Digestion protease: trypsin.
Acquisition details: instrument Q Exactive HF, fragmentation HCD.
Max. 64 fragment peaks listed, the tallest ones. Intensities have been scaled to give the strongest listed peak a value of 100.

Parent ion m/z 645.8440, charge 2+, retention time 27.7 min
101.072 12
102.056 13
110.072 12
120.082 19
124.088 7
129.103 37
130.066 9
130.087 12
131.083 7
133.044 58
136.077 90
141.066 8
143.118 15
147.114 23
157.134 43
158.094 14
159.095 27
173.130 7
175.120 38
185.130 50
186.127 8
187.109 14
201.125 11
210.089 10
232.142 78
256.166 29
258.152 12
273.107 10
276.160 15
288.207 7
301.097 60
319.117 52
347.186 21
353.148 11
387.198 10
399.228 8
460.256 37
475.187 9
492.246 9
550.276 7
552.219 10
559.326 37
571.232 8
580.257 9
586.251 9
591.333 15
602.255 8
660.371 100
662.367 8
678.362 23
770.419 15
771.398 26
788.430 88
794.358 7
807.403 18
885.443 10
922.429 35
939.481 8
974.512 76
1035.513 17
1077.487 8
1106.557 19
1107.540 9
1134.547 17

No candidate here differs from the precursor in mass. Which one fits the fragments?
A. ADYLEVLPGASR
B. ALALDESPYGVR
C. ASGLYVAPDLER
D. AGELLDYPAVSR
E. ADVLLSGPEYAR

Option B: ALALDESPYGVR.

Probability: 99%
What each peak is:
mz,ion
136.077,imm Y
185.130,b2+
157.134,a2+
175.120,y1+
922.429,y8+
256.166,b3+
678.362,y6+
1106.557,y10+
807.403,y7+
1035.513,y9+
591.333,y5+
158.094,y1-NH3+
102.056,imm E
Probably co-isolated: GTC[Carbamidomethyl]WQTVIDGR (2+, m/z 646.81): y2+ 232.142, y4+ 460.256, y5+ 559.326, y6+ 660.371, y7+ 788.430, y8+ 974.512, y9+ 1134.547